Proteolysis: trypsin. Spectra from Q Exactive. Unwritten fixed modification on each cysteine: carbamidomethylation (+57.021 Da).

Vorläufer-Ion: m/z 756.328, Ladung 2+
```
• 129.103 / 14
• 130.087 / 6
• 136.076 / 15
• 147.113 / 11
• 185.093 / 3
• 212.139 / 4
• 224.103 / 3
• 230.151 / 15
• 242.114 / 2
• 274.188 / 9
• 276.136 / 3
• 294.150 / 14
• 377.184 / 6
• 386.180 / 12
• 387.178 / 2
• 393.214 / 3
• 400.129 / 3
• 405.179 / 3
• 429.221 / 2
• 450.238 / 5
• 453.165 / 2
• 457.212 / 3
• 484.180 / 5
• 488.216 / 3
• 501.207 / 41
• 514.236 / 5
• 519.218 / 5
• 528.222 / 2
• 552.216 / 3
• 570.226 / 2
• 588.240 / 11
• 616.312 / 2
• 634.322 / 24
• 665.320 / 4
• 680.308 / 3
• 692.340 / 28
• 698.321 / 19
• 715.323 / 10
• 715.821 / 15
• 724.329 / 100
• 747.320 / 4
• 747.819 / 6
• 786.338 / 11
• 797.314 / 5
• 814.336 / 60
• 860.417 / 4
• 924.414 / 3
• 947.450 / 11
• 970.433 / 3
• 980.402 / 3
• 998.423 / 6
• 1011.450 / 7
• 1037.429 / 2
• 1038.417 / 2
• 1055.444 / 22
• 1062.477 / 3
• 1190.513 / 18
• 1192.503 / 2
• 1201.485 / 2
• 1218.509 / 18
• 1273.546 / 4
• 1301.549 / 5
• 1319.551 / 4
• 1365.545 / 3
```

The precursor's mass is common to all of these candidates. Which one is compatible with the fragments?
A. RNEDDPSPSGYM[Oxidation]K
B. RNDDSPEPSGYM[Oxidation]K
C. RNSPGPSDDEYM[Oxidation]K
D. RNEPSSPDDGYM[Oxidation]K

Answer: B
b and y ions matched in the spectrum: 11 for A, 16 for B, 7 for C and 9 for D.

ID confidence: confident
Assigned peaks:
724.329,p-CH4SO^2+
814.336,b7
501.207,b4
634.322,y6-CH4SO
1055.444,b10
698.321,y6
1218.509,b11
1190.513,a11
230.151,y2-CH4SO
136.076,Y immonium
294.150,y2
129.103,y1-H2O
386.180,b3
588.240,b5
786.338,a7
147.113,y1
947.450,y9-CH4SO
1011.450,y9
998.423,b9
130.087,y1-NH3
747.819,p-NH3^2+
1301.549,b12-CH4SO
514.236,y4
450.238,y4-CH4SO
797.314,b7-NH3
519.218,b10-H2O^2+
484.180,b4-NH3
747.320,p-H2O^2+
860.417,y8-CH4SO
1365.545,b12
457.212,y3
393.214,y3-CH4SO
970.433,a9
924.414,y8
552.216,PSGYM[Oxidation] internal
185.093,SP internal
680.308,y6-H2O
1062.477,y10-CH4SO
224.103,PSG-H2O internal
405.179,y7-H2O^2+
242.114,PSG internal
570.226,b5-H2O
1201.485,b11-NH3
1037.429,b10-H2O
1038.417,b10-NH3
528.222,b10^2+